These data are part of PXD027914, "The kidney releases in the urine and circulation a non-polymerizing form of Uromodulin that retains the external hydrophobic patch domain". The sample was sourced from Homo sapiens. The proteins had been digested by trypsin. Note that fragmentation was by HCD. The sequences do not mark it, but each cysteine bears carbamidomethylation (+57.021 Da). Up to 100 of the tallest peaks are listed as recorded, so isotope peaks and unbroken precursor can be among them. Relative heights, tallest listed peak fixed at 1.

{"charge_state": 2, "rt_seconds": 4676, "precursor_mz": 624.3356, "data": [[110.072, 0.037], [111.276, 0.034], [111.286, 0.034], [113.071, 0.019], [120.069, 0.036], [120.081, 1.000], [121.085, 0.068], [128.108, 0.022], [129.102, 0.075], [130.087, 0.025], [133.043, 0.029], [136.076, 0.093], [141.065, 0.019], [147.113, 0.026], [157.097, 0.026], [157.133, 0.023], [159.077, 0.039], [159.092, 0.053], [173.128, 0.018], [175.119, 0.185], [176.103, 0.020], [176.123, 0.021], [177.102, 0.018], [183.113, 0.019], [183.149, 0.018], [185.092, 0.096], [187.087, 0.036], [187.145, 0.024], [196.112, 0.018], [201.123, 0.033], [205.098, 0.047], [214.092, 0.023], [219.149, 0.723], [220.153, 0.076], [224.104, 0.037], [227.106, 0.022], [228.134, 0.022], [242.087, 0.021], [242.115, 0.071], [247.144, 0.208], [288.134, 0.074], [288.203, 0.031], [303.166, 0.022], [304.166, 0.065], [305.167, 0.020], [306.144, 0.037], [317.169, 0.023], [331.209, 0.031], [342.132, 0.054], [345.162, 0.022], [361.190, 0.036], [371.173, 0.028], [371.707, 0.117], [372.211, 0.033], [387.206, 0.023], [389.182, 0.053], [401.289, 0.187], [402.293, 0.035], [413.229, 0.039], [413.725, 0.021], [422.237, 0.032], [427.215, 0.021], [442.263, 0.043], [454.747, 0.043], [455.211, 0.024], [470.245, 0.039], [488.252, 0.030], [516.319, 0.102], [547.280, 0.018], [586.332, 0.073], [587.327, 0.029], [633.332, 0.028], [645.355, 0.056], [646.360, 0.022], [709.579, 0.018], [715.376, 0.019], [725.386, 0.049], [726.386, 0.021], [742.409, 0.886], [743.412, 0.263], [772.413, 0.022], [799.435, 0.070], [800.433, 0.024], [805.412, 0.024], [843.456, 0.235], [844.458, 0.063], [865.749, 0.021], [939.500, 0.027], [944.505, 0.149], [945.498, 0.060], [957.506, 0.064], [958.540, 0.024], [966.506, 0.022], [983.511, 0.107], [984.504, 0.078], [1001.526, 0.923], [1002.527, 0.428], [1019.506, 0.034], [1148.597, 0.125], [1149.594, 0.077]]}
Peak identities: 175.119 -> y1 | 288.203 -> y2 | 401.289 -> y3 | 516.319 -> y4 | 645.355 -> y5 | 742.409 -> y6 | 371.707 -> y6(2+) | 843.456 -> y7 | 422.237 -> y7(2+) | 944.505 -> y8 | 1001.526 -> y9 | 1148.597 -> y10 | 247.144 -> b2 | 304.166 -> b3 | 725.386 -> y6-NH3 | 413.229 -> y7-H2O(2+) | 983.511 -> y9-H2O | 387.206 -> b4-H2O | 488.252 -> b5-H2O | 219.149 -> a2 | 141.065 -> int(GT-H2O) | 159.077 -> int(GT) | 177.102 -> int(FG-CO) | 205.098 -> int(FG) | 288.134 -> int(FGT-H2O) | 306.144 -> int(FGT) | 342.132 -> int(PED) | 455.211 -> int(PEDI) | 120.081 -> Imm-F | 121.085 -> Imm-F isotope | 176.123 -> y1 isotope | 220.153 -> a2 isotope | 305.167 -> b3 isotope | 372.211 -> y6(2+) isotope | 402.293 -> y3 isotope | 646.360 -> y5 isotope | 726.386 -> y6-NH3 isotope | 743.412 -> y6 isotope | 844.458 -> y7 isotope | 1002.527 -> y9 isotope | 1149.594 -> y10 isotope
Top hit: VFGTTPEDILR
Estimated confidence: firm, 99%
Bond coverage: 10 of 10
Source protein: Thrombospondin-1 (THBS1, P07996)
Position in protein: 218-228
Cleavage: one end was not made by the enzyme
Order not shown by the fragments: none